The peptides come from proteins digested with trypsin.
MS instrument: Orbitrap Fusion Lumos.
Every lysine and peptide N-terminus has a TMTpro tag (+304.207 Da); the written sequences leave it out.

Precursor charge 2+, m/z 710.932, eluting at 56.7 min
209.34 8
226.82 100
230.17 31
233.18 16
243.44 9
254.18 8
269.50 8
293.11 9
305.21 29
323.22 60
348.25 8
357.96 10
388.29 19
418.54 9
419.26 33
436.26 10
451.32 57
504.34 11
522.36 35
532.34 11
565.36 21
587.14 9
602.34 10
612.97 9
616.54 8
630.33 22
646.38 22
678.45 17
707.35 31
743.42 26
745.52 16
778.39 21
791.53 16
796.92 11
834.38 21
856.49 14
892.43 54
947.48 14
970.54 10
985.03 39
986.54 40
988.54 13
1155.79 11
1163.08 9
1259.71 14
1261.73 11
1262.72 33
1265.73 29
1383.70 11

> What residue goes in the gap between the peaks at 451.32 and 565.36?
The peaks are 114.04 apart, matching asparagine (N) with residue mass 114.04.

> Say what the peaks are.
y(1)	451.32
cleaved tag	305.21
b(4)	743.42
b(3)	630.33
y(2)	565.36
y(3)	678.45
y(4)	791.53
b(5)	856.49
b(1)	436.26
a(3)	602.34
b(6)	970.54

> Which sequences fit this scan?
1. MGHLLNK | 0.99

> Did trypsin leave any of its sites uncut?
The peptide contains none.

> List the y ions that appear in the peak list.
y1, y2, y3 and y4.

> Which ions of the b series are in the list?
b1, b3, b4, b5 and b6.